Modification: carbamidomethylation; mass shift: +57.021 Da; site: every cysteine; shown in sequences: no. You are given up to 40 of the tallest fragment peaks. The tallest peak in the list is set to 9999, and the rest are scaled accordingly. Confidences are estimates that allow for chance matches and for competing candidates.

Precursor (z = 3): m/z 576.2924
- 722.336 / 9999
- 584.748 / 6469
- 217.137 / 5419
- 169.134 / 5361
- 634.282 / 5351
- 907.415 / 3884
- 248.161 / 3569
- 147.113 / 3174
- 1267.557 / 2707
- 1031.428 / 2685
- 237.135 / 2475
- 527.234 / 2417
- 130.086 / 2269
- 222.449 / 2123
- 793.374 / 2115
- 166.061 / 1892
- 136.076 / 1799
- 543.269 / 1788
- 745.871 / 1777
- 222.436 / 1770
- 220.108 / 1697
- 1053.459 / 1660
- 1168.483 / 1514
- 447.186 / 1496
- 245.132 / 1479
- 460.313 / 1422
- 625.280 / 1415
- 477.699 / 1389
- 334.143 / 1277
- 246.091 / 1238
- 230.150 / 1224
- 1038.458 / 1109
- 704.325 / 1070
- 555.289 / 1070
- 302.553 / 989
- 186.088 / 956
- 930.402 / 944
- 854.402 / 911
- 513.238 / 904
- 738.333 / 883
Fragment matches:
m/z 147.11: y1 +K
m/z 248.16: y2 +T
m/z 460.31: y4 +VL
m/z 745.87: y13^2
m/z 543.27: y14^3 +H
m/z 237.14: b2 +VH
m/z 1053.46: b9
m/z 527.23: b9^2
m/z 1267.56: b11 +VD
m/z 634.28: b11^2
m/z 130.09: y1-NH3
m/z 230.15: y2-H2O
m/z 625.28: b11-H2O^2
Likeliest peptide: VHEREDTGEVDVLTK (90%)
PTMs: none | Precursor mass error: +1.2 ppm | Share of listed intensity explained: 33% | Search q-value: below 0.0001 | From protein: Signal peptidase complex catalytic subunit SEC11 (KK1_015050, A0A151SXT4) | Species: Cajanus cajan | Stretches of unproven order: E3-E9, V10-D11, V12-L13

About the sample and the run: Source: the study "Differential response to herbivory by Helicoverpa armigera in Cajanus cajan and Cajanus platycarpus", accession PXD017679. The biological material was derived from Cajanus cajan. Proteolysis: trypsin. Spectrometer: Q Exactive HF.